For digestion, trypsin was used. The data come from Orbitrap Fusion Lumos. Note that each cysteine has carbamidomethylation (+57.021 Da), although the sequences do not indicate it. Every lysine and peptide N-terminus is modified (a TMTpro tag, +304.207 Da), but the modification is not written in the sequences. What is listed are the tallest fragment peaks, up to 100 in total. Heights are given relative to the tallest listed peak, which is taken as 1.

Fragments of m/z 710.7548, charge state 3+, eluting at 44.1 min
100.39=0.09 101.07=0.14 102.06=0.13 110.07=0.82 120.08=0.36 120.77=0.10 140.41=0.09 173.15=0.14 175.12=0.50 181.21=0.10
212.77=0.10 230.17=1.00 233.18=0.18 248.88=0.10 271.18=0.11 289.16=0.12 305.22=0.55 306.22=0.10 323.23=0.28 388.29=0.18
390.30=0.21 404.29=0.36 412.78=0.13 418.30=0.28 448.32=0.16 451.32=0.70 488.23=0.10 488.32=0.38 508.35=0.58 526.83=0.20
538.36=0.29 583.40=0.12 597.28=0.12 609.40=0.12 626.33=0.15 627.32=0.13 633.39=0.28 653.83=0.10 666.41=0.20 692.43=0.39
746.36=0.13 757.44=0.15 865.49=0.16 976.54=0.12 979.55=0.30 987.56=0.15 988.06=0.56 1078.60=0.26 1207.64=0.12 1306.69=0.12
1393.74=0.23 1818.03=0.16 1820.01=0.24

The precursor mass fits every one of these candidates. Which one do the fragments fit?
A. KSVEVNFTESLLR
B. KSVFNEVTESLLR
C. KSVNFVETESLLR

(A)

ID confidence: almost certain
Assigned peaks: 175.12 y(1); 488.32 y(4); 865.49 y(7); 1078.60 y(9); 1207.64 y(10); 1306.69 y(11); 1393.74 y(12); 412.78 b(2) 2+; 526.83 b(4) 2+; 633.39 b(6) 2+; 757.44 b(8) 2+; 271.18 y(2)-NH3; 102.06 immonium E; 120.08 immonium F; 305.22 tag ion